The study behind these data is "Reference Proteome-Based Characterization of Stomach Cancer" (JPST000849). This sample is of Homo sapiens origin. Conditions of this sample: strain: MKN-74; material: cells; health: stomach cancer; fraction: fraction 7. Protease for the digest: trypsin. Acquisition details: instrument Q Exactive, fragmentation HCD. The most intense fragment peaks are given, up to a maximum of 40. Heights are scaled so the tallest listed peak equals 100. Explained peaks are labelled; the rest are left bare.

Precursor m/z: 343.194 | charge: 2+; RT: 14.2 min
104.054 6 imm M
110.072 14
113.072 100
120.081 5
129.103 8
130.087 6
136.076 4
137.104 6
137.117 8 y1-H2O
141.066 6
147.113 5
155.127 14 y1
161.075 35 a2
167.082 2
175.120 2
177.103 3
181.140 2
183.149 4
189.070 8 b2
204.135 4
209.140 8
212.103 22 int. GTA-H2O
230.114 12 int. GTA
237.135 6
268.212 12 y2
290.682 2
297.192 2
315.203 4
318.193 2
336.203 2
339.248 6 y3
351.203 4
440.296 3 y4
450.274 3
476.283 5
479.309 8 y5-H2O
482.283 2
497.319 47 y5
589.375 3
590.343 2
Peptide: GMGTALK[Label:13C(6)15N(2)] [confident, 99%]
Explained intensity: 46%
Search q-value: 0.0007
From protein: Prohibitin-2 (PHB2, Q99623)
Precursor neutral mass: 684.373 Da
Residues the ladder does not order: G1-M2